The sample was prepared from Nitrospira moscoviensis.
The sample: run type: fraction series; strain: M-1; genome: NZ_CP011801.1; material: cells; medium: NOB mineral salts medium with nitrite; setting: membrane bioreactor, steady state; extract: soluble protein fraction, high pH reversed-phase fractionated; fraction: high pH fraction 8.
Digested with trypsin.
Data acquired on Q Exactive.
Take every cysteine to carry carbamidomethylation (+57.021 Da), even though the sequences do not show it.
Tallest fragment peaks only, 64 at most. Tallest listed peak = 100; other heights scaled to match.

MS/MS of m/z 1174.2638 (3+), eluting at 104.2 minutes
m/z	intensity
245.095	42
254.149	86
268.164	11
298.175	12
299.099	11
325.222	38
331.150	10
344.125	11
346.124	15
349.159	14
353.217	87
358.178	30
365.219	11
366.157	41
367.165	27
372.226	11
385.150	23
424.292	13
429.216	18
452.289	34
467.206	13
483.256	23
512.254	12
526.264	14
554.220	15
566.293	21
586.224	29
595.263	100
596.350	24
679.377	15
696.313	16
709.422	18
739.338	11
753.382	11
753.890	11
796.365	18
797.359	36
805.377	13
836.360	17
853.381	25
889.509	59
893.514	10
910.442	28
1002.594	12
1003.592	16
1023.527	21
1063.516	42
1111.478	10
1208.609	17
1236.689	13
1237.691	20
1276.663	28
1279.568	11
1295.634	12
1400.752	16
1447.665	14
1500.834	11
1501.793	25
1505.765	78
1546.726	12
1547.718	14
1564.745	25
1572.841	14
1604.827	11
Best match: GPIPMDGANPIWESVPGVVVPLSGQLITTPMHPN (0.90)
Modified residues: none
Calculated mass: 3519.7894 Da
Share of listed intensity explained: 58%
Bond coverage: 16 of 33
Protein match: Putative Nitrite oxidoreductase, membrane subunit (NITMOv2_3624, A0A0K2GGE5)
Location: 48-81
Organism: Nitrospira moscoviensis
Neutral mass: 3519.770 Da
Stretches of unproven order: G1-I3, M5-A8, P10-I11, W12-V15, P16-V19, P21-L22, G24-Q25, P30-M31, H32-N34
Fragment assignments: y_5 = 595.26; internal VPGV = 353.22; internal VPG = 254.15; y_14 = 1505.77; b_11 = 1063.52; internal PMH = 366.16; y_7 = 797.36; internal PMDGAN = 586.22; y_8 = 910.44; y_3 = 367.17; b_9 = 853.38; b_15 = 1564.75; internal PLSGQ = 483.26; y_9 = 1023.53; b_9-NH3 = 836.36; y_11 = 1208.61; y_6 = 696.31; b_14-H2O = 1447.67; y_3-H2O = 349.16; internal PIWE = 526.26; b_15-NH3 = 1547.72; internal TPMH = 467.21; b_15-H2O = 1546.73; y_12 = 1295.63; internal PLS = 298.18; y_14^2 M+1 = 753.89; b_3 = 268.16; y_14^2 = 753.38; internal PMD = 344.13; b_4 = 365.22; y_15 = 1604.83; b_8 = 739.34